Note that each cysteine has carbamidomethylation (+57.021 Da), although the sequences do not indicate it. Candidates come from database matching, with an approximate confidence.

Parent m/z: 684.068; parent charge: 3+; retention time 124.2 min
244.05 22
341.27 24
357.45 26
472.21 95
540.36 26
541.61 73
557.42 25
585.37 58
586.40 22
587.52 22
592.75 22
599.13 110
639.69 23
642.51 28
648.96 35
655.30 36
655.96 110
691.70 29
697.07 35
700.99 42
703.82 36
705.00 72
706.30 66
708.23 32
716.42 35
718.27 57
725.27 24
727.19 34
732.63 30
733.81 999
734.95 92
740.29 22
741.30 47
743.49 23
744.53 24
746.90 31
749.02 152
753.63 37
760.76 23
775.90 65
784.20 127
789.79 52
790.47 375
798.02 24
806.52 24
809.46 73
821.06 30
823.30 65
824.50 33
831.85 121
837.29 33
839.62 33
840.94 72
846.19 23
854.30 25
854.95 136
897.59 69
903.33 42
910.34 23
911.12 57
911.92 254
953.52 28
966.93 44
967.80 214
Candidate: DLNEIGVLDPLKVVRTGLV
Match confidence: firm
PTMs: none | Elemental formula: C92H160N24O28 | Monoisotopic mass: 2049.1834 Da | Explained intensity: 49% | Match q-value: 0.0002 | Protein match: Heat shock protein 60, mitochondrial (hsp60, Q09864) | Residues: 522-540 | Precursor neutral mass: 2049.182 Da | Residues whose order the peaks leave open: D1-L2, D9-K12, V13-R15, T16-V19
Fragment matches:
m/z 472.21: b4
m/z 585.37: b5
m/z 586.40: b5+i
m/z 599.13: y11(2+)
m/z 705.00: y13(2+)
m/z 733.81: y14(2+)
m/z 741.30: b7
m/z 743.49: y7
m/z 790.47: y15(2+)
m/z 831.85: b15(2+)
m/z 854.95: y16(2+)
m/z 911.92: y17(2+)

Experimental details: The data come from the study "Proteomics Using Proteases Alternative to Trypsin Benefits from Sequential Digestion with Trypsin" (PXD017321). Source organism: Schizosaccharomyces pombe OY26. Experimental condition: strain: oy26; material: whole cell lysate; extract: in-gel digest with AspN. The sample was digested using Asp-N. The instrument was LTQ Orbitrap Elite, and the fragmentation method was CID. Expect fragment mass errors of up to 0.5 m/z.